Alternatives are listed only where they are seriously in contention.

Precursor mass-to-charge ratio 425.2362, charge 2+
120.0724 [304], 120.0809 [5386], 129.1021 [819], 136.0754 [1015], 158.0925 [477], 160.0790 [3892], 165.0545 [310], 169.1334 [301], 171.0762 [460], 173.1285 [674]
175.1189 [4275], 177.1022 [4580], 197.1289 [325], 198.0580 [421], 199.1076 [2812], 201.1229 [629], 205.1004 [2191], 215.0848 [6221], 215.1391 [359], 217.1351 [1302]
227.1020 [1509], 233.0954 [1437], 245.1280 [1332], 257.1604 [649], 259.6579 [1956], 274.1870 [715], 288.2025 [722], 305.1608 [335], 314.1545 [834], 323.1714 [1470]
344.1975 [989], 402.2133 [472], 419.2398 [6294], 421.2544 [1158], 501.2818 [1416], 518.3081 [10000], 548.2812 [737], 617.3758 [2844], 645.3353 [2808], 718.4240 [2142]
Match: MTVPFVR [firm, 99%]
Mods: none
Elemental formula: C39H64N10O9S
Calculated monoisotopic mass: 848.4578 Da
Intensity explained: 62%
Backbone bonds with an ion: 6 of 6
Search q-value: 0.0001
Protein: Trifunctional enzyme subunit alpha, mitochondrial (Hadha, Q8BMS1)
Residues: 273-279
Species: Mus musculus
Termini: one end was not made by the enzyme
Peaks accounted for: 120.0809 [imm(F)]; 158.0925 [y1-NH3]; 169.1334 [int. VP-CO]; 173.1285 [int. TV-CO]; 175.1189 [y1]; 197.1289 [int. VP]; 201.1229 [int. TV]; 205.1004 [a2]; 215.0848 [b2-H2O]; 217.1351 [int. PF-CO]; 233.0954 [b2]; 245.1280 [int. PF]; 257.1604 [y2-NH3]; 259.6579 [y4^2]; 274.1870 [y2]; 314.1545 [b3-H2O]; 344.1975 [int. VPF]; 421.2544 [y3]; 501.2818 [y4-NH3]; 518.3081 [y4]; 617.3758 [y5]; 718.4240 [y6]

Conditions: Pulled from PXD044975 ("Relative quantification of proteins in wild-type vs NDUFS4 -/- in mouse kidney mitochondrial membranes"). The biological source of the sample is Mus musculus. Conditions of this sample: material: kidney mitochondrial membranes; genotype: Ndufs4 knockout (-/-); health: Leigh syndrome model; time: age 4-5 weeks. Protease: trypsin. MS/MS on Q Exactive HF, fragmentation by HCD.